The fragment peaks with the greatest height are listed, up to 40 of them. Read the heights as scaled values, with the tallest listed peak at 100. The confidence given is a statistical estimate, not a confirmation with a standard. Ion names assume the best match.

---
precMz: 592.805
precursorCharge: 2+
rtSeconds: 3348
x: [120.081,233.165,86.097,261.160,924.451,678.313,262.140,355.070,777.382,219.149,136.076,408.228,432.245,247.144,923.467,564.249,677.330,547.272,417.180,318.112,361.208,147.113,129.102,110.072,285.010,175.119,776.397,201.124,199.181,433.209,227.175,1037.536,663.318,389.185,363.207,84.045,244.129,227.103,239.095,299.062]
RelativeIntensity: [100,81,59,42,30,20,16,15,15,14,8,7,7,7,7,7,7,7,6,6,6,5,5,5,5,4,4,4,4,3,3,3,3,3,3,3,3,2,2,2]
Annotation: immonium L/I 86.10 | immonium F 120.08 | y1-H2O 129.10 | y1 147.11 | internal-FV-CO 219.15 | a2 233.17 | y2-H2O 244.13 | internal-FV 247.14 | b2 261.16 | y2 262.14 | internal-MDA 318.11 | y3 361.21 | b3 408.23 | internal-VMDA 417.18 | y4 432.25 | y5 547.27 | y6 678.31 | y7 777.38 | b8 923.47 | y8 924.45 | y9 1037.54
Interpretation: FLFVMDAVN[+0.9840]K
Conf.: very strong
Molecular formula: C56H85N11O15S
Monoisotopic mass: 1183.5947 Da
Matched intensity: 84%
Backbone bonds with an ion: 9 of 9
Residues whose order the peaks leave open: none

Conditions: The origin of the sample is Cupriavidus necator H16. Experimental condition: strain: H16 (DSM 428); genome: GCA_000009285.2; material: whole cells; setting: chemostat steady state; medium: minimal medium, ammonium limitation (fructose carbon source); dilution rate: 0.25 per hour. Protease for the digest: trypsin. Instrument = Q Exactive HF; fragmentation = HCD.